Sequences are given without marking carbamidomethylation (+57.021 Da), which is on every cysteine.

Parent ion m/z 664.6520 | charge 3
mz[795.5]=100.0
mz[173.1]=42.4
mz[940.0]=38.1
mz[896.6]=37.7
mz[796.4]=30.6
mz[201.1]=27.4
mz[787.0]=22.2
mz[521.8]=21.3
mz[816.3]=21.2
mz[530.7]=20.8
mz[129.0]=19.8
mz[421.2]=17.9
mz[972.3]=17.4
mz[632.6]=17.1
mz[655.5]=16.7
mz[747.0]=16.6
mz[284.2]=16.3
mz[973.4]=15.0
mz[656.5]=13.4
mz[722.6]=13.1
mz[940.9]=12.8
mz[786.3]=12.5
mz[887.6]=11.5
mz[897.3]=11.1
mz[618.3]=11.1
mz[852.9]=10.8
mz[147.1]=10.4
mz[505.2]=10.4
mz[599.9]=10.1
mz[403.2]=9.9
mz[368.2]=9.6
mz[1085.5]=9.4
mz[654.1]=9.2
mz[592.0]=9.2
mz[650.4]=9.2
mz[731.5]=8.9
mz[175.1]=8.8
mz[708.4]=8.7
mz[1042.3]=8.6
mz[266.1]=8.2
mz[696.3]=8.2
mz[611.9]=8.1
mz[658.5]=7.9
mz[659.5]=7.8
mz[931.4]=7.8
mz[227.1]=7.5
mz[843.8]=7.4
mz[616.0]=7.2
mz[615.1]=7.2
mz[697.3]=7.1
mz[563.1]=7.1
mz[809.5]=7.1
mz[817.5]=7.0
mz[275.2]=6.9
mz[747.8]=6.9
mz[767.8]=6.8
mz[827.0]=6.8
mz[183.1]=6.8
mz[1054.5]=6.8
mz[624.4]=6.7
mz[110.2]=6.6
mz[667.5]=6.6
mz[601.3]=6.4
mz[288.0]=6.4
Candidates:
1. LSSDPAAQHIYICDHHK [99%]
Modifications: only the fixed ones
Theoretical neutral mass: 1990.9319 Da
Error: +1.1 ppm
Intensity explained: 53%
Bond coverage: 13 of 16
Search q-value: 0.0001
Protein match: Histone deacetylase complex subunit SAP30 homolog (Sap30, Q9VXB3)
Organism: Drosophila melanogaster
Precursor neutral mass: 1990.934 Da
Stretches of unproven order: A6-Q8, C13-D14
Annotated peaks:
mz[795.5]=100.0 [y13++]
mz[173.1]=42.4 [a2]
mz[940.0]=38.1 [y16++]
mz[896.6]=37.7 [y15++]
mz[796.4]=30.6 [none]
mz[201.1]=27.4 [b2]
mz[787.0]=22.2 [none]
mz[521.8]=21.3 [none]
mz[816.3]=21.2 [none]
mz[530.7]=20.8 [y13+++]
mz[129.0]=19.8 [y1-H2O]
mz[421.2]=17.9 [y3]
mz[972.3]=17.4 [y7]
mz[632.6]=17.1 [none]
mz[655.5]=16.7 [none]
mz[747.0]=16.6 [y12++]
mz[284.2]=16.3 [y2]
mz[973.4]=15.0 [none]
mz[656.5]=13.4 [none]
mz[722.6]=13.1 [none]
mz[940.9]=12.8 [none]
mz[786.3]=12.5 [b14++ or y13-H2O++]
mz[887.6]=11.5 [y15-H2O++]
mz[897.3]=11.1 [none]
mz[618.3]=11.1 [none]
mz[852.9]=10.8 [y14++]
mz[147.1]=10.4 [y1]
mz[505.2]=10.4 [none]
mz[599.9]=10.1 [none]
mz[403.2]=9.9 [b4]
mz[368.2]=9.6 [none]
mz[1085.5]=9.4 [y8]
mz[654.1]=9.2 [none]
mz[592.0]=9.2 [none]
mz[650.4]=9.2 [none]
mz[731.5]=8.9 [none]
mz[175.1]=8.8 [none]
mz[708.4]=8.7 [none]
mz[1042.3]=8.6 [none]
mz[266.1]=8.2 [y2-H2O]
mz[696.3]=8.2 [y5]
mz[611.9]=8.1 [y9++]
mz[658.5]=7.9 [none]
mz[659.5]=7.8 [none]
mz[931.4]=7.8 [none]
mz[227.1]=7.5 [none]
mz[843.8]=7.4 [none]
mz[616.0]=7.2 [none]
mz[615.1]=7.2 [none]
mz[697.3]=7.1 [none]
mz[563.1]=7.1 [none]
mz[809.5]=7.1 [y6]
mz[817.5]=7.0 [none]
mz[275.2]=6.9 [none]
mz[747.8]=6.9 [none]
mz[767.8]=6.8 [none]
mz[827.0]=6.8 [none]
mz[183.1]=6.8 [b2-H2O]
mz[1054.5]=6.8 [none]
mz[624.4]=6.7 [b7-H2O]
mz[110.2]=6.6 [H immonium]
mz[667.5]=6.6 [none]
mz[601.3]=6.4 [none]
mz[288.0]=6.4 [b3]

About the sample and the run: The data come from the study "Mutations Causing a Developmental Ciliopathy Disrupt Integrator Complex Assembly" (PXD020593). Organisms in this study: Drosophila melanogaster and Homo sapiens. Cleaved with trypsin. Spectra were acquired on Orbitrap Fusion. MS2 resolution: low (0.5 m/z tolerance).